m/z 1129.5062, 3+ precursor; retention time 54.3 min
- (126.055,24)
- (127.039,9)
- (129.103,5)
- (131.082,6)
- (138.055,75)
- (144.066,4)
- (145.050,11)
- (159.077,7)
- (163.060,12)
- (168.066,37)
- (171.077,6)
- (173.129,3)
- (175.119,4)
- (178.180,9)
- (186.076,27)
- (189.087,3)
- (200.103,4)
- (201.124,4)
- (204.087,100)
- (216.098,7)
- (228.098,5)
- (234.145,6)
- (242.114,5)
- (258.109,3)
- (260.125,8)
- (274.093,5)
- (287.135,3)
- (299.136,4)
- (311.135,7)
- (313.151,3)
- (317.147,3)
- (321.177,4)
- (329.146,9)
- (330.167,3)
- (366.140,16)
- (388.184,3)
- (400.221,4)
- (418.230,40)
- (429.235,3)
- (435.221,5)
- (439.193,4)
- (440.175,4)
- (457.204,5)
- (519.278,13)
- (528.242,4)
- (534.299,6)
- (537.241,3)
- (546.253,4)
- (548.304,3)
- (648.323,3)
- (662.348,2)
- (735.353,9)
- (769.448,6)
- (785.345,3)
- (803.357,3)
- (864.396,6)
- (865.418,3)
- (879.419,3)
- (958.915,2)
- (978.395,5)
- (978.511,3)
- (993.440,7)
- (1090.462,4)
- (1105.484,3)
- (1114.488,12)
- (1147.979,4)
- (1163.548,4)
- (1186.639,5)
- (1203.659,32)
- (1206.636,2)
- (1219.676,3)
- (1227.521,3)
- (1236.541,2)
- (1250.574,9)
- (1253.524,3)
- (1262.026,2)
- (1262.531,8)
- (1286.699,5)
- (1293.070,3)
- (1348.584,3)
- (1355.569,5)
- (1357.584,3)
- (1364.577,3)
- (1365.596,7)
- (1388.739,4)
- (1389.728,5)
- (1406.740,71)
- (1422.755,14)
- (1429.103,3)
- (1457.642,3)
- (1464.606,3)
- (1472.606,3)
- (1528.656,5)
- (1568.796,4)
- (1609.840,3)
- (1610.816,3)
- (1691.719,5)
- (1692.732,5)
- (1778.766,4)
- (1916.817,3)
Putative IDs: {"SATSQAQELQDPSQHSYYDSGLEESETPSSK": "99%"}
Modified residues: none | Formula: C140H212N38O60 | Calculated monoisotopic mass: 3385.4706 Da | Matched intensity: 26% | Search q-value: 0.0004 | Measured neutral mass: 3385.497 Da | Residues the ladder does not order: S1-A2, S4-A6, Q7-E8, L9-D11, P12-H15, G21-L22, S30-K31
Peak labels: y1-H2O = 129.103; a2 = 131.082; b2 = 159.077; y2 = 234.145; b3-H2O = 242.114; b3 = 260.125; internal SQA = 287.135; internal TSQ-H2O = 299.136; internal PSQ = 313.151; internal TSQ = 317.147; y3 = 321.177; b4-H2O = 329.146; internal ATSQ = 388.184; y4-H2O = 400.221; y4 = 418.230; b5-H2O = 457.204; y5 = 519.278; b6-H2O = 528.242; internal PSQHS = 537.241; b6 = 546.253; y6 = 648.323; y7 = 735.353; b8-H2O = 785.345; b8 = 803.357; y8 = 864.396; y9 = 993.440; y20-H2O 2+ = 1105.484; y20 2+ = 1114.488; y11 = 1163.548; y22-NH3 2+ = 1227.521; y12 = 1250.574; y13-NH3 = 1348.584; y13 = 1365.596; y14 = 1528.656; y15 = 1691.719; y15 isotope = 1692.732; y16 = 1778.766

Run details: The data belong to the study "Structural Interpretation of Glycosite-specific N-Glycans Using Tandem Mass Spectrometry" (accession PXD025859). Recorded for this sample: organism: Mus musculus; material: brain; treatment: hexosaminidase. Proteins were subjected to digestion with trypsin. Mass spectrometer: Orbitrap Fusion Lumos. Fragmentation method: HCD.